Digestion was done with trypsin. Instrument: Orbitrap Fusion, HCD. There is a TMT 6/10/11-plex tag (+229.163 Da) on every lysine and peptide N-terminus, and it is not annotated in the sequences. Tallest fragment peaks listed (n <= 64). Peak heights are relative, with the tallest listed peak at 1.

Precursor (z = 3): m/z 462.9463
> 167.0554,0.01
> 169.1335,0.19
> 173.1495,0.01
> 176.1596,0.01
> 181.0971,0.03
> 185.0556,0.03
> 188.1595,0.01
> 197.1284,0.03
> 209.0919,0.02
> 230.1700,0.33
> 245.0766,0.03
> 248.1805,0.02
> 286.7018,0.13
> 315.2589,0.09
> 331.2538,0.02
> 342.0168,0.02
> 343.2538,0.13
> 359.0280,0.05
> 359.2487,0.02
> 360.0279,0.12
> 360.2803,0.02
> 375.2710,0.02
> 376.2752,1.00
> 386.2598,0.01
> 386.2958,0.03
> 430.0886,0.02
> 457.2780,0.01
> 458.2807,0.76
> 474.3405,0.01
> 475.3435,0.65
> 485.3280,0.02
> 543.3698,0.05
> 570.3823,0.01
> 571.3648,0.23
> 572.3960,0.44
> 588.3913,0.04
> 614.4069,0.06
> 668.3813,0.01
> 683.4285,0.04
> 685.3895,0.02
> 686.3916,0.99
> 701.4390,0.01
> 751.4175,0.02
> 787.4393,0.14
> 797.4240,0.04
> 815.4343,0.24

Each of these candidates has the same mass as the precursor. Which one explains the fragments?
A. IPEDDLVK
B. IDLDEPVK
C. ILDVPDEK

IDLDEPVK, choice B. Match counts for b and y ions: 3 for A, 10 for B and 3 for C.

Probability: 99%
Fragment matches:
376.2752,y1
475.3435,y2
572.3960,y3
286.7018,y3 2+
701.4390,y4
343.2538,b1
458.2807,b2
571.3648,b3
686.3916,b4
815.4343,b5
359.2487,y1-NH3
683.4285,y4-H2O
668.3813,b4-H2O
797.4240,b5-H2O
315.2589,a1
543.3698,a3
787.4393,a5
169.1335,internal PV-CO
197.1284,internal PV
245.0766,internal DE
230.1700,whole tag